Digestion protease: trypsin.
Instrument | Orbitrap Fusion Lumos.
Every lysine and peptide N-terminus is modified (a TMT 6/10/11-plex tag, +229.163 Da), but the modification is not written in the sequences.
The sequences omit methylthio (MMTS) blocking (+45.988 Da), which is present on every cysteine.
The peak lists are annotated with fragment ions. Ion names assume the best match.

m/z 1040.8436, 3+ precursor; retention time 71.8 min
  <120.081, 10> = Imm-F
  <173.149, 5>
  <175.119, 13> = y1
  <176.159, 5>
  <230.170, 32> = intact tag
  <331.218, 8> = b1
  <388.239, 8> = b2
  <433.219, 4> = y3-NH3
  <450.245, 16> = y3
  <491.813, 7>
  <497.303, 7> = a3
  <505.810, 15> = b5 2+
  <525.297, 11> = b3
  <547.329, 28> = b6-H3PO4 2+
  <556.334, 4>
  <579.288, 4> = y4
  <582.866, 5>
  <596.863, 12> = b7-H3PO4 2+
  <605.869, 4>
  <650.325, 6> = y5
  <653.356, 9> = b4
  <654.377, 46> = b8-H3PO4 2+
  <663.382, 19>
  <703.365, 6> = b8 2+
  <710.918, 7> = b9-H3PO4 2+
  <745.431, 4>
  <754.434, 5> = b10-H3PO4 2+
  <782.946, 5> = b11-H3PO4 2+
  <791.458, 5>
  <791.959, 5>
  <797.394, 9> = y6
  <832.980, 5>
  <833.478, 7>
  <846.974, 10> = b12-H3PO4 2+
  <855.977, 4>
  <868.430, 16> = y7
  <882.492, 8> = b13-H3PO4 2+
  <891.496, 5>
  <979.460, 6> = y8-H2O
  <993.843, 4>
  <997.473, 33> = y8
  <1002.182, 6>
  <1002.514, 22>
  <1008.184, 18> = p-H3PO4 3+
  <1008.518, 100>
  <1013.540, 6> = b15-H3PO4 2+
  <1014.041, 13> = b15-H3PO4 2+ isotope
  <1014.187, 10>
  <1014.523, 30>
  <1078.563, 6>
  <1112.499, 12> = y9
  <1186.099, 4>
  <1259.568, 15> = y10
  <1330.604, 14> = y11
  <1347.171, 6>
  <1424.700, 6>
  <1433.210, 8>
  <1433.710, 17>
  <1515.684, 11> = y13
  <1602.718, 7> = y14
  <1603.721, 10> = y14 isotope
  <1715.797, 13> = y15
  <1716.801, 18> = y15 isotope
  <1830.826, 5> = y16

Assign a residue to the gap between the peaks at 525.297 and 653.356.
For a gap of 128.059, the match is glutamine (Q), with residue mass 128.059.

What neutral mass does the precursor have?
The calculation (m/z − 1.00728) × 3 returns 3119.509 Da.

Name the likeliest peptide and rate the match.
{"TGHQKT(ph)VDLSGQAFDEAFAEFQR": 0.99}

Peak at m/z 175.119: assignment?
The m/z 175.119 peak is y1, meaning the last residue (R), charge 1+.

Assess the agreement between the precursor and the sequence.
Expected m/z 1040.8446; deviation -0.9 ppm.

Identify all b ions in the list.
b1, b2, b3, b4, b5 and b8.

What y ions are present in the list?
y1, y3, y4, y5, y6, y7, y8, y9, y10, y11, y13, y14, y15 and y16.